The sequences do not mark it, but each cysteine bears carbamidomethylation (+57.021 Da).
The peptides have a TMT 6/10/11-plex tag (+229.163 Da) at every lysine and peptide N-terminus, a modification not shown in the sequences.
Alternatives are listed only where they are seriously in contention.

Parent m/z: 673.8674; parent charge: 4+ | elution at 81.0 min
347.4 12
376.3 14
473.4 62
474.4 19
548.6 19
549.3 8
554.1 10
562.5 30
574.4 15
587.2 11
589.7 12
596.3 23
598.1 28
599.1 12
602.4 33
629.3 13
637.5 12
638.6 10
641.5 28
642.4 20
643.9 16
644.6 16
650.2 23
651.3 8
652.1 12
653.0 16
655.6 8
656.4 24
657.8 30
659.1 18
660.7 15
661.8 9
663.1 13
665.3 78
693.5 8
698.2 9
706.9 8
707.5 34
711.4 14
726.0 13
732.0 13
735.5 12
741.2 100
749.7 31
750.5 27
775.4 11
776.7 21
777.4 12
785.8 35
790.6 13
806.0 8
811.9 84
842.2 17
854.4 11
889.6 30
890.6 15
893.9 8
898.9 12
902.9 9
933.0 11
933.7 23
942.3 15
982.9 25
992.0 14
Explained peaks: 376.3 y1 +K, 473.4 y2 +P, 574.4 y3 +T, 711.4 y4 +H, 785.8 y13^2+, 602.4 y15^3+ +PH, 775.4 b5, 562.5 b8^2+ +NPH, 641.5 b10^2+ +AS, 749.7 b12^2+ +TN(+0.98), 842.2 b14^2+ +GQ, 942.3 b16^2+ +LS, 889.6 b6 or b15-H2O^2+, 474.4 y2 13C
Likeliest peptide: TSLIMNPHASTN(+0.98)GQLSVHTPK
Certainty: low
Other candidates: TSLIMNPHASTNGQ(+0.98)LSVHTPK (very low)
Positional isomers that this scan does not fully resolve.

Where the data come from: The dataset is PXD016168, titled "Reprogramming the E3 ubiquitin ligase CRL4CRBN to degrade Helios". The sample was obtained from Homo sapiens. Urea lysis, reduction/alkylation, methanol/chloroform precipitation, LysC/trypsin digestion, TMT 11-plex labelling, high-pH reversed-phase fractionation into 24 pooled fractions; nanoLC 190 min gradient on Orbitrap Fusion Lumos. The sample: run type: fraction series; strain: Jurkat; material: cells; health: T-cell acute lymphoblastic leukemia cell line; time: 4 hours; tmt channels: vehicle (DMSO) x3, ALV1 1 µM, ALV2 1 µM; fraction: 16. Protein cleavage by trypsin. Fragmentation was carried out by CID, with Orbitrap Fusion Lumos as the instrument. Fragment tolerance: 0.5 m/z.